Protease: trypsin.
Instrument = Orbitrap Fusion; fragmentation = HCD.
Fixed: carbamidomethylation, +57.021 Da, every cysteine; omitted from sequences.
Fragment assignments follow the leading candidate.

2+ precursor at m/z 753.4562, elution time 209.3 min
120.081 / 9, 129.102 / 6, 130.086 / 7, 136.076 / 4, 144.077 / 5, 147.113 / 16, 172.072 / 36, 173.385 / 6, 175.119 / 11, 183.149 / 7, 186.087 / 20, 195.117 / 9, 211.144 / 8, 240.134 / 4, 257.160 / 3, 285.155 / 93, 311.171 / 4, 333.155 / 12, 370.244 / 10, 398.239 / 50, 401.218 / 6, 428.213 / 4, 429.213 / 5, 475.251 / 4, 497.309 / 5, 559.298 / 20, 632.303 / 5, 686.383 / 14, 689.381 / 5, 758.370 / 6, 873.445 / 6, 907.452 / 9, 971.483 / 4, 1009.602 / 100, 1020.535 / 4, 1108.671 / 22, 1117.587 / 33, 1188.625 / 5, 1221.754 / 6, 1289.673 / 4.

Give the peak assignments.
y1+ +R = 175.119, y6+ = 686.383, y9+ +PLI = 1009.602, y10+ +V = 1108.671, y11+ +I = 1221.754, b1+ +(carb)-Q = 172.072, b2+ +L = 285.155, b3+ +I = 398.239, b4+ +V = 497.309, a1+ = 144.077, a2+ = 257.160, a3+ = 370.244, int. PL-CO = 183.149, int. PL = 211.144

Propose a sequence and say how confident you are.
(carb)-QLIVPLIPSIVDR (probable)

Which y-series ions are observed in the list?
y1, y6, y9, y10 and y11.